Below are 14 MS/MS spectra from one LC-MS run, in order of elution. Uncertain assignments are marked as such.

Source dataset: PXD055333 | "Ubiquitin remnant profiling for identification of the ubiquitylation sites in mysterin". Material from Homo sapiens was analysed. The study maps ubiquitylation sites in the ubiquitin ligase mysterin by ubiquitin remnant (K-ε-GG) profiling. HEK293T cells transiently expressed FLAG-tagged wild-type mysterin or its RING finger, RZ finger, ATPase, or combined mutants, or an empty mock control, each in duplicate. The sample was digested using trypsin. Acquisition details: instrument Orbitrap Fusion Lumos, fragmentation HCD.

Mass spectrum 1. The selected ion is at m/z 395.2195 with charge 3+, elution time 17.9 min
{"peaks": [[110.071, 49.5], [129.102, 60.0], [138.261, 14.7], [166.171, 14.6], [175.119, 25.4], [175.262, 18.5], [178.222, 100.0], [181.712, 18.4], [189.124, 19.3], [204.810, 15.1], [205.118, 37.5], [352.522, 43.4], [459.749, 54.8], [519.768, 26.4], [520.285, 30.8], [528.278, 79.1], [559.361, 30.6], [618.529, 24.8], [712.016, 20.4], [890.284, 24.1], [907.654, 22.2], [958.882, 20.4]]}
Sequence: KHNQRPTFR - 0.95
Calculated monoisotopic mass: 1182.6370 Da
Intensity explained: 41%
Explained peaks: 110.071 imm(H), 175.119 y1, 352.522 y8(3+), 459.749 y7(2+), 519.768 y8-NH3(2+), 520.285 y4, 528.278 y8(2+)

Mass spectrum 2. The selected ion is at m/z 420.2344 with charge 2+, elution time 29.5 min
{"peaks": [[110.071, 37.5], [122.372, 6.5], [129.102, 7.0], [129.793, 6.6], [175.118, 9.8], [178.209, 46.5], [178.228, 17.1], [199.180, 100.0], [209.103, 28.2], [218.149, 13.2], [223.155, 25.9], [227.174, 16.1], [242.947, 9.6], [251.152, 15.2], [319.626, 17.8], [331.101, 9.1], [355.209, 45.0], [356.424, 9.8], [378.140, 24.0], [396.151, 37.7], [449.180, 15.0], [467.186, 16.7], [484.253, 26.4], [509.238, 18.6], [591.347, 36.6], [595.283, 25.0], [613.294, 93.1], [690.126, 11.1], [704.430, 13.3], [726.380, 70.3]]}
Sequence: LLEEHAK - 0.95
Calculated monoisotopic mass: 838.4549 Da
Intensity explained: 69%
Explained peaks: 110.071 imm(H), 129.102 y1-H2O, 199.180 a2, 209.103 HA internal, 218.149 y2, 227.174 b2, 355.209 y3, 378.140 EEH-H2O internal, 396.151 EEH internal, 467.186 EEHA internal, 484.253 y4, 509.238 LEEH internal, 595.283 y5-H2O, 613.294 y5, 726.380 y6

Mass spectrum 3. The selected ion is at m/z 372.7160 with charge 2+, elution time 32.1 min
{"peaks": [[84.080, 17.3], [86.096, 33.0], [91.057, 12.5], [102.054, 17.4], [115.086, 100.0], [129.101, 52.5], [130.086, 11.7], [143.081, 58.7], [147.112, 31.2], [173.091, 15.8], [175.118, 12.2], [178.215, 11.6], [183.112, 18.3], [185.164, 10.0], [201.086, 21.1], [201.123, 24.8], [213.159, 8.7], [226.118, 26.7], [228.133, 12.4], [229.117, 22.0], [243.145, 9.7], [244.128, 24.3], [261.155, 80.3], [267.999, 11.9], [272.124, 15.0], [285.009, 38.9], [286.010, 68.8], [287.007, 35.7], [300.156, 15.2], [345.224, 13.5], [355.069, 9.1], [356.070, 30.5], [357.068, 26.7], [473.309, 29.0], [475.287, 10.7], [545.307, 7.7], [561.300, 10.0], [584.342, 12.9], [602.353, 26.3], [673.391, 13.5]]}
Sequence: AAEVLNK - 0.85
Calculated monoisotopic mass: 743.4178 Da
Intensity explained: 66%
Explained peaks: 84.080 imm(K-NH3), 86.096 imm(L/I), 102.054 imm(E), 115.086 a2, 129.101 y1-H2O, 130.086 y1-NH3, 143.081 b2, 147.112 y1, 173.091 AE-CO internal, 185.164 VL-CO internal, 201.086 AE internal, 201.123 EV-CO internal, 213.159 VL internal, 228.133 LN internal, 229.117 EV internal, 243.145 y2-H2O, 244.128 a3, 261.155 y2, 272.124 b3, 300.156 AEV internal, 473.309 y4, 584.342 y5-H2O, 602.353 y5, 673.391 y6

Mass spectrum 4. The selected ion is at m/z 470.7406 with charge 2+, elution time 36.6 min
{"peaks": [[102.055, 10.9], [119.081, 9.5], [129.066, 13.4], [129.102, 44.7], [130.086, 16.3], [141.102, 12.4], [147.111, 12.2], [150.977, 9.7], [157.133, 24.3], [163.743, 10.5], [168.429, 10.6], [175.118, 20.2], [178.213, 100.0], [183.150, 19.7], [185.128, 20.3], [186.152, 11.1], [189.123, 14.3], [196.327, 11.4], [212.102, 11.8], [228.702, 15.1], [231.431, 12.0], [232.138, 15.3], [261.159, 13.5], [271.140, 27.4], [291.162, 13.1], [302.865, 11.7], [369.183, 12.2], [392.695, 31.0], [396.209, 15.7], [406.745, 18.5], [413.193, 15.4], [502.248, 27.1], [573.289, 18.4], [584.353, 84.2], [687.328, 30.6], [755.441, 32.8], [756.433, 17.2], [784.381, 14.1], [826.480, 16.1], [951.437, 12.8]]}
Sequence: VGPNAPEEK - 0.95
Calculated monoisotopic mass: 939.4662 Da
Intensity explained: 24%
Explained peaks: 102.055 imm(E), 129.102 a2, 130.086 y1-NH3, 147.111 y1, 392.695 y7(2+), 502.248 y4, 573.289 y5, 687.328 y6, 784.381 y7

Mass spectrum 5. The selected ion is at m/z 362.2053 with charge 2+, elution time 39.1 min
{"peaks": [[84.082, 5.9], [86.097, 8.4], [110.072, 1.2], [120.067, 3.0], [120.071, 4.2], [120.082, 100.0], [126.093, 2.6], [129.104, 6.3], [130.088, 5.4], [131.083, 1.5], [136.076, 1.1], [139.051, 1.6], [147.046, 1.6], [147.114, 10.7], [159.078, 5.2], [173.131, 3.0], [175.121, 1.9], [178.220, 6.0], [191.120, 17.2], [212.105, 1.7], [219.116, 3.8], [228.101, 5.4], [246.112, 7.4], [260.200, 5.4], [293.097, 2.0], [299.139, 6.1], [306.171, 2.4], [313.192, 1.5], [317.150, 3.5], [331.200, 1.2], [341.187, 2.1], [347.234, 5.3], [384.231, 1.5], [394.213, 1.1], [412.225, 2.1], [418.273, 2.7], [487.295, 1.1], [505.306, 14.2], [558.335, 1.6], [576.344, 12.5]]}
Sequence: FASASIK - 0.95
Calculated monoisotopic mass: 722.3963 Da
Intensity explained: 82%
Explained peaks: 84.082 imm(K-NH3), 86.097 imm(L/I), 120.082 imm(F), 129.104 y1-H2O, 130.088 y1-NH3, 131.083 AS-CO internal, 147.114 y1, 159.078 AS internal, 191.120 a2, 219.116 b2, 228.101 SAS-H2O internal, 246.112 SAS internal, 260.200 y2, 317.150 ASAS internal, 347.234 y3, 418.273 y4, 487.295 y5-H2O, 505.306 y5, 558.335 y6-H2O, 576.344 y6

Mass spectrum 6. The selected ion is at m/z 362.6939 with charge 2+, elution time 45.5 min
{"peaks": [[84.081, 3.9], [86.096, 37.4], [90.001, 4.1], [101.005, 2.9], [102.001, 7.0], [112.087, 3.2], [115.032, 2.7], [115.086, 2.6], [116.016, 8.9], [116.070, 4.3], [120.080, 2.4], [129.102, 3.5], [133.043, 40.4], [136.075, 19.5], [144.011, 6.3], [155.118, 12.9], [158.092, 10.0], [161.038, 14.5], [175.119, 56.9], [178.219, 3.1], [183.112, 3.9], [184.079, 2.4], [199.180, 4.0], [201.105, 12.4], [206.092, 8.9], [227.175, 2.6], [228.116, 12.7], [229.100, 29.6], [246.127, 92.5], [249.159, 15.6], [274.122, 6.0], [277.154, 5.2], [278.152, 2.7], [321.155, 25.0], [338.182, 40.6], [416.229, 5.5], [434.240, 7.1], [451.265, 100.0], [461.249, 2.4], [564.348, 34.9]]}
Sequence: unassigned

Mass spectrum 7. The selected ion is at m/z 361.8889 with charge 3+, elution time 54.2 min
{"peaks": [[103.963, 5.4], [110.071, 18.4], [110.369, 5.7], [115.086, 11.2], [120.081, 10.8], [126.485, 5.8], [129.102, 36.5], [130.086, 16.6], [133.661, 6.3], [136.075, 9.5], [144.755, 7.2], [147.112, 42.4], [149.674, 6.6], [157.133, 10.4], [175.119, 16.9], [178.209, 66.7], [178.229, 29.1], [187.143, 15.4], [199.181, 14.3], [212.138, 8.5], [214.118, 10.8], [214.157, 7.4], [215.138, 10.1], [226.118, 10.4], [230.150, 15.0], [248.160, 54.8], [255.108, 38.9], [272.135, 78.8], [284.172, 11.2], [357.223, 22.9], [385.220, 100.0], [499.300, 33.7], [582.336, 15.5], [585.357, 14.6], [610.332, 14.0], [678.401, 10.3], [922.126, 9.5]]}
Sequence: DRIPQILTK - 0.90
Calculated monoisotopic mass: 1082.6448 Da
Intensity explained: 61%
Explained peaks: 129.102 y1-H2O, 130.086 y1-NH3, 147.112 y1, 187.143 LT-CO internal, 215.138 LT internal, 226.118 PQ internal, 230.150 y2-H2O, 248.160 y2, 255.108 b2-NH3, 272.135 b2, 357.223 a3, 385.220 b3, 582.336 a5, 585.357 y5-NH3, 610.332 b5

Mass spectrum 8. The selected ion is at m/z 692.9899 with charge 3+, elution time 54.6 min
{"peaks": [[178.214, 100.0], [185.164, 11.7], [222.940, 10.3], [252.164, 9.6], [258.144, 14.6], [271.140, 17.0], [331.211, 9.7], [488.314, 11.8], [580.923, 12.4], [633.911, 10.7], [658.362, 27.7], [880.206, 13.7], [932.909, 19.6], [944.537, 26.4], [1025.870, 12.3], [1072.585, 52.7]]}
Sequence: unidentified

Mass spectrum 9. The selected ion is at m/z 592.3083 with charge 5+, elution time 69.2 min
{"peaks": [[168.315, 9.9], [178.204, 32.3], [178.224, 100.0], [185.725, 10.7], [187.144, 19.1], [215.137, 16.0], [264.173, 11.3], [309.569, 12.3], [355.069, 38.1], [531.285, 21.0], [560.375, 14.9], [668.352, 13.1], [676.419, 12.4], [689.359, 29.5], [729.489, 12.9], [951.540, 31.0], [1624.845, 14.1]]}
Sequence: unknown

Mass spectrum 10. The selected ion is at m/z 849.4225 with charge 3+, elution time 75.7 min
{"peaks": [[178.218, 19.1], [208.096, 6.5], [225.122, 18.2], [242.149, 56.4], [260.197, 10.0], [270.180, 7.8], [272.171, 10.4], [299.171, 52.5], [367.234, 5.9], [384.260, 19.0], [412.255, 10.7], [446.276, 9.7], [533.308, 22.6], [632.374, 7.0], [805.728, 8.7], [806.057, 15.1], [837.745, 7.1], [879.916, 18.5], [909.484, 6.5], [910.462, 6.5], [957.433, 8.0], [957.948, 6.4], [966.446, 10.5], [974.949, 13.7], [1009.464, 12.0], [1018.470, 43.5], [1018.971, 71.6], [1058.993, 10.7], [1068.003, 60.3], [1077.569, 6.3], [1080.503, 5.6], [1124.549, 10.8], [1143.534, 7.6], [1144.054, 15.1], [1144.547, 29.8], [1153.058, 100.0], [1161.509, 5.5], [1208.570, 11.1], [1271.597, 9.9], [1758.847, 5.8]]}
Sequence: not identified

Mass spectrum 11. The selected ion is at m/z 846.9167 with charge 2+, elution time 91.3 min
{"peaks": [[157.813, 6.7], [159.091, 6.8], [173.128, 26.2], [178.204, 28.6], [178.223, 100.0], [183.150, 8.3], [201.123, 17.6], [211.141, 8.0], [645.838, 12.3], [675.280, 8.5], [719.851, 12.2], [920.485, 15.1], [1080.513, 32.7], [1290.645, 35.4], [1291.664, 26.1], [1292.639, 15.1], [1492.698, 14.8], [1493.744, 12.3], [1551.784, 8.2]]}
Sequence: unassigned

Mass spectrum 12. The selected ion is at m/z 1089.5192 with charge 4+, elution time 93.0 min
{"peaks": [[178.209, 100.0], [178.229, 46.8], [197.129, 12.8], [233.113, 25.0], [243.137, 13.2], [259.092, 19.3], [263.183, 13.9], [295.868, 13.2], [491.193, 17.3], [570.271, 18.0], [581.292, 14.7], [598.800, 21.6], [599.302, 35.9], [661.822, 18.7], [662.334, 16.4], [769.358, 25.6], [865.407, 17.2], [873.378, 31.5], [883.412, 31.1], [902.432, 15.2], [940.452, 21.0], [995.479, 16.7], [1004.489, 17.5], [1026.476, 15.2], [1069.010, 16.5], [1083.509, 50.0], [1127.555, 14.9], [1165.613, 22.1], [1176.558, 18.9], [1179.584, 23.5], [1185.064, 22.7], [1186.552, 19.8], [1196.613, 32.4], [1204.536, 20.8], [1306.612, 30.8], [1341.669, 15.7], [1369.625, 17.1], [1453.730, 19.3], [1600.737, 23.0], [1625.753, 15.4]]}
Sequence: no peptide assigned

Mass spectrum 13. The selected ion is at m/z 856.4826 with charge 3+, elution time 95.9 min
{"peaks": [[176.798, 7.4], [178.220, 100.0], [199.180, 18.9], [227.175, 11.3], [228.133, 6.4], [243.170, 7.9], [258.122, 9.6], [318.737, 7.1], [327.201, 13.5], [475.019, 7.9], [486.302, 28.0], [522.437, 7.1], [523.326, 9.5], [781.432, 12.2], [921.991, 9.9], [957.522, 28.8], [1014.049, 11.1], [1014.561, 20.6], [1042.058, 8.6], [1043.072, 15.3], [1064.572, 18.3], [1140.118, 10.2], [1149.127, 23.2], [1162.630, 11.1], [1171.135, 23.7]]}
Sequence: unknown

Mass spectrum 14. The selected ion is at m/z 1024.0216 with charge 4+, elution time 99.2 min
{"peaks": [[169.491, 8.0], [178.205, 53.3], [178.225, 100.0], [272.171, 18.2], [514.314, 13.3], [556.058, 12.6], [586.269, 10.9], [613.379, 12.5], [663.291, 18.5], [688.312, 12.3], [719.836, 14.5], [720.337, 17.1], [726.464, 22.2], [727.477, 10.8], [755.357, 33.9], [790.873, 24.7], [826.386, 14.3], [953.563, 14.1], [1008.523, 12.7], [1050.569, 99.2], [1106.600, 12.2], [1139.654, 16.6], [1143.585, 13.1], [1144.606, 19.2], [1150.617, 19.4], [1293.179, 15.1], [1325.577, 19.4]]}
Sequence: unidentified